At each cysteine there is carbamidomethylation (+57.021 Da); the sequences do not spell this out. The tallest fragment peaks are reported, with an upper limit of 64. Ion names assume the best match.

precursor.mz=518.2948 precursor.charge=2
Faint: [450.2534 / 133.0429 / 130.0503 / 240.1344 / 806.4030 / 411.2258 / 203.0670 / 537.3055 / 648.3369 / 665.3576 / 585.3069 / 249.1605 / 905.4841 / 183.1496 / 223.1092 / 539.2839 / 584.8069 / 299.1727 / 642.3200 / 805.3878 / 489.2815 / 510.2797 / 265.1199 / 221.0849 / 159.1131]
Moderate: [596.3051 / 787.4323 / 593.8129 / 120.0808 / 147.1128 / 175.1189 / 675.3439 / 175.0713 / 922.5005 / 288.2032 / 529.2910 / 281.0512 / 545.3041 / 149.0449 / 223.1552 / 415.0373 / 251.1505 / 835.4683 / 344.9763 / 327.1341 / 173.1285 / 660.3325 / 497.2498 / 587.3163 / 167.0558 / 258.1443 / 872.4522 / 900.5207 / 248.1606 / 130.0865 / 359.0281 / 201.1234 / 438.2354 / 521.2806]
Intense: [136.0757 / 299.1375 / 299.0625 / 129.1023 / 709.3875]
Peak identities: {"147.1128": "y1+ +K", "438.2354": "y3+ +YQ", "537.3055": "y4+ +V", "665.3576": "y5+ +Q", "835.4683": "y7+ +GL", "922.5005": "y8+ +S", "201.1234": "b2+ +LS", "258.1443": "b3+ +G", "129.1023": "y1-H2O+", "130.0865": "y1-NH3+", "648.3369": "y5-NH3+", "240.1344": "b3-H2O+", "872.4522": "b8-NH3+", "173.1285": "a2+", "299.1727": "internal GLQ", "136.0757": "immonium Y"}
Match: LSGLQVYQK
Certainty: secure, 99%
Close rivals: none
PTMs: none
Formula: C47H78N12O14
Error: -1.0 ppm
Intensity explained: 35%
Cleavages seen: 7 of 8
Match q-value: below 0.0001
Source protein: Vitellogenin domain-containing protein (pum2, A0A8C4GTF6)
Residues: 3039-3047
Precursor neutral mass: 1034.575 Da
Stretches of unproven order: Y7-Q8
Probable second peptide in the scan: YYIGGAYTK, 2+, precursor 518.26. Ions: y2+ 248.1606, b2+ 327.1341, y3+ 411.2258, y5+ 539.2839, y6+ 596.3051, y7+ 709.3875

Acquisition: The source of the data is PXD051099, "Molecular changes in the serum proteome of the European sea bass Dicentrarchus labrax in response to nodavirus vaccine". The sample is from Dicentrarchus labrax. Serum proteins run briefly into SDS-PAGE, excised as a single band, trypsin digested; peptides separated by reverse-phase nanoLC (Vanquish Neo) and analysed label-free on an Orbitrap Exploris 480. Conditions of this sample: material: blood serum. The peptides result from digestion with trypsin. Spectra from Orbitrap Exploris 480.